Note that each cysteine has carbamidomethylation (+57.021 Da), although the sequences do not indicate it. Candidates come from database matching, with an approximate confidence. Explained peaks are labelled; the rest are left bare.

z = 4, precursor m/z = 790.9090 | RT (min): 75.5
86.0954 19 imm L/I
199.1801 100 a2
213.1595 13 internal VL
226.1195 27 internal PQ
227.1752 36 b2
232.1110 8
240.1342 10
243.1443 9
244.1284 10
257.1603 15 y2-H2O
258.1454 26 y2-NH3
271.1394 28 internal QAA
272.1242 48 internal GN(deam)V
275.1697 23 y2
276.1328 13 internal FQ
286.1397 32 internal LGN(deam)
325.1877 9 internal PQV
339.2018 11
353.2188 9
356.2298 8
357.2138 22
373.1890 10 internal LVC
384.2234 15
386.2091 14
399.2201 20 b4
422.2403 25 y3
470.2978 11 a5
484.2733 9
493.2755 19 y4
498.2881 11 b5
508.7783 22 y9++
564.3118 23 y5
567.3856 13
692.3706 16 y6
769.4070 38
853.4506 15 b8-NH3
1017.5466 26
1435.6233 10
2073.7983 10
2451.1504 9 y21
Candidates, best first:
1. LLGN(deam)VLVCVLAHHFGHDFNPQVQAAFQK	probable
Modified residues: deamidation on N4; Chemical formula: C145H218N40O38S; Monoisotopic mass: 3159.6076 Da; Precursor error: -0.2 ppm; Order not fixed by the main ion series: G3-N4, L6-V7, C8-N19, P20-V22, Q27-K28

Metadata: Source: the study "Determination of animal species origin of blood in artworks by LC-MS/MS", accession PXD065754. Proteolytic enzyme: trypsin. Note that the instrument was timsTOF HT.